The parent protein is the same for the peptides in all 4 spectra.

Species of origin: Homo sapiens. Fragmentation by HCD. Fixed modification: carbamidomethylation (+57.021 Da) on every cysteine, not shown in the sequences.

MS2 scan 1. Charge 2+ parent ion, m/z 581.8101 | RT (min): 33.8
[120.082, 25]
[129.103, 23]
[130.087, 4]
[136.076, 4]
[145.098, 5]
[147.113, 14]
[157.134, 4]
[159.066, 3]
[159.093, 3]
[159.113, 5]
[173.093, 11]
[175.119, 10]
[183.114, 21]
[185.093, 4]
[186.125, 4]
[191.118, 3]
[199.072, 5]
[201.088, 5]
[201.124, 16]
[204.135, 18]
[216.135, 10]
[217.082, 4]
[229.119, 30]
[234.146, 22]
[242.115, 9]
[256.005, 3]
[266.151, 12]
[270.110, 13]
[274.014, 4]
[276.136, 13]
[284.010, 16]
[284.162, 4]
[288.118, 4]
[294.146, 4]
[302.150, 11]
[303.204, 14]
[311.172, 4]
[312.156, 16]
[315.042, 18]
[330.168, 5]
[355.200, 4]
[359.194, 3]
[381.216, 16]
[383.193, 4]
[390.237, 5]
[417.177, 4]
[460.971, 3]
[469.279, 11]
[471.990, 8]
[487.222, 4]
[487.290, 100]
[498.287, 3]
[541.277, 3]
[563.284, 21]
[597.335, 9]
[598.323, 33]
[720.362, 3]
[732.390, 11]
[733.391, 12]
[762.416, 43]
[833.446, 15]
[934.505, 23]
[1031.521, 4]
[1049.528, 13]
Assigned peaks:
m/z 147.113: y1
m/z 204.135: y2
m/z 303.204: y3
m/z 390.237: y4
m/z 487.290: y5
m/z 762.416: y7
m/z 934.505: y9
m/z 1049.528: y10
m/z 229.119: b2
m/z 330.168: b3
m/z 129.103: y1-H2O
m/z 130.087: y1-NH3
m/z 186.125: y2-H2O
m/z 469.279: y5-H2O
m/z 597.335: y6-H2O
m/z 598.323: y6-NH3
m/z 1031.521: y10-H2O
m/z 312.156: b3-H2O
m/z 383.193: b4-H2O
m/z 201.124: a2
m/z 145.098: int. TA-CO
m/z 173.093: int. TA
m/z 185.093: int. PS
m/z 199.072: int. DT-H2O
m/z 217.082: int. DT
m/z 266.151: int. PSV-H2O
m/z 270.110: int. DTA-H2O
m/z 276.136: int. FQ
m/z 284.162: int. PSV
m/z 288.118: int. DTA
m/z 120.082: imm. F
Possible peptides:
1) IDTAFQPSVGK: 99%

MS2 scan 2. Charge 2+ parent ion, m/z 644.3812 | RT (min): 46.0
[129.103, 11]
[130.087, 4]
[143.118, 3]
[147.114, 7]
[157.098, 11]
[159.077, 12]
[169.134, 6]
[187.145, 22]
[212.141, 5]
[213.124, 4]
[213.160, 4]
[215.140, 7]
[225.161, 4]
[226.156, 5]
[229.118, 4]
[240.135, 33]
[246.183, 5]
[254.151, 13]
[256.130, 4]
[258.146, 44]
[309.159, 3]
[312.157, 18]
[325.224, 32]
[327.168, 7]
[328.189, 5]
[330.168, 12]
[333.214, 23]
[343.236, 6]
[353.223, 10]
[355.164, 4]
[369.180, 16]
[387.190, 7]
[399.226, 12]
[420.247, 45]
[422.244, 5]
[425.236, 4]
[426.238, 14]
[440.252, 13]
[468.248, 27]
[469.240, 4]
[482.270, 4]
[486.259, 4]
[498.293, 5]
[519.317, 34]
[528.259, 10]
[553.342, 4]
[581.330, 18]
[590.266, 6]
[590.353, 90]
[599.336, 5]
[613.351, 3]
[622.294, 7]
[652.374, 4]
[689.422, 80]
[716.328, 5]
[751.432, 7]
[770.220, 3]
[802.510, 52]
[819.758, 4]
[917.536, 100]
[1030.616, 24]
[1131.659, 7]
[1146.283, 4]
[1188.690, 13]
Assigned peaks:
m/z 147.114: y1
m/z 246.183: y2
m/z 333.214: y3
m/z 420.247: y4
m/z 519.317: y5
m/z 590.353: y6
m/z 689.422: y7
m/z 802.510: y8
m/z 917.536: y9
m/z 1030.616: y10
m/z 1131.659: y11
m/z 1188.690: y12
m/z 157.098: b2
m/z 258.146: b3
m/z 486.259: b5
m/z 599.336: b6
m/z 130.087: y1-NH3
m/z 240.135: b3-H2O
m/z 353.223: b4-H2O
m/z 468.248: b5-H2O
m/z 581.330: b6-H2O
m/z 751.432: b8-H2O
m/z 129.103: a2
m/z 159.077: int. GT
m/z 187.145: int. TL-CO
m/z 213.160: int. LV
m/z 215.140: int. TL
m/z 229.118: int. LD
m/z 312.157: int. TLD-H2O
m/z 328.189: int. DLV
m/z 330.168: int. TLD
m/z 387.190: int. GTLD
m/z 399.226: int. DLVA
Possible peptides:
1) VGTLDLVAVSSVK: 99%

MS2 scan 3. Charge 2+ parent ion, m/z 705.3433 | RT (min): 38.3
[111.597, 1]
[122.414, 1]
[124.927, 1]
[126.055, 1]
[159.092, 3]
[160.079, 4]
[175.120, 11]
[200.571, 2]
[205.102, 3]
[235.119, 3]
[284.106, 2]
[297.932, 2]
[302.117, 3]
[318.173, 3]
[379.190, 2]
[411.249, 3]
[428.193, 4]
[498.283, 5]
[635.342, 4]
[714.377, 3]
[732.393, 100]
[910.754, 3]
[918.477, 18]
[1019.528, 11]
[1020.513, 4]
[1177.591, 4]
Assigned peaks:
m/z 175.120: y1
m/z 411.249: y3
m/z 498.283: y4
m/z 635.342: y5
m/z 732.393: y6
m/z 918.477: y7
m/z 1019.528: y8
m/z 1177.591: y10
m/z 714.377: y6-H2O
m/z 302.117: b3-H2O
m/z 205.102: a2
m/z 235.119: int. PH
m/z 159.092: imm. W
Possible peptides:
1) MTSATWPHSVHR: 99%

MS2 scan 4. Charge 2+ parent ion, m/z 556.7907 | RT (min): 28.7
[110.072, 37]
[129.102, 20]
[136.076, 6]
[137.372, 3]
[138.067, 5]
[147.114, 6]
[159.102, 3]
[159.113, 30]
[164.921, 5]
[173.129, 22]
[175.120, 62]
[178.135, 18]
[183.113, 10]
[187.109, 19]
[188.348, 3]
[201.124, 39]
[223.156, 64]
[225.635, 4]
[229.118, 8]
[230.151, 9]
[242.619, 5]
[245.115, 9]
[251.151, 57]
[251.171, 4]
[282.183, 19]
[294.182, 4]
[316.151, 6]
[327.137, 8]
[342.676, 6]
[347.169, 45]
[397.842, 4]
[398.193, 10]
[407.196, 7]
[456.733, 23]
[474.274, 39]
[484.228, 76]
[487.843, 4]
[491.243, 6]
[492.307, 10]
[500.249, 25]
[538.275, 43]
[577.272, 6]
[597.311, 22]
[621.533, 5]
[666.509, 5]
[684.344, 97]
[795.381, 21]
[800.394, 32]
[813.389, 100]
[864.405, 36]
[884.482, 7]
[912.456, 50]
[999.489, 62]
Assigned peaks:
m/z 175.120: y1
m/z 347.169: y3
m/z 484.228: y4
m/z 597.311: y5
m/z 684.344: y6
m/z 342.676: y6(2+)
m/z 813.389: y7
m/z 407.196: y7(2+)
m/z 912.456: y8
m/z 456.733: y8(2+)
m/z 999.489: y9
m/z 500.249: y9(2+)
m/z 201.124: b2
m/z 795.381: y7-H2O
m/z 398.193: y7-H2O(2+)
m/z 491.243: y9-H2O(2+)
m/z 183.113: b2-H2O
m/z 282.183: b3-H2O
m/z 173.129: a2
m/z 159.113: int. SV-CO
m/z 187.109: int. SV
m/z 223.156: int. LH-CO
m/z 229.118: int. VE
m/z 251.151: int. LH
m/z 316.151: int. SVE
m/z 110.072: imm. H
Possible peptides:
1) ISVESLHGDR: 99%

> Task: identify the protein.
Probable ATP-dependent RNA helicase DDX43 (DDX43, Q9NXZ2).

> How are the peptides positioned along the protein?
IDTAFQPSVGK (145-155), MTSATWPHSVHR (425-436), VGTLDLVAVSSVK (450-462), ISVESLHGDR (512-521).

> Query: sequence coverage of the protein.
In residues: 46 of 648, or 7%.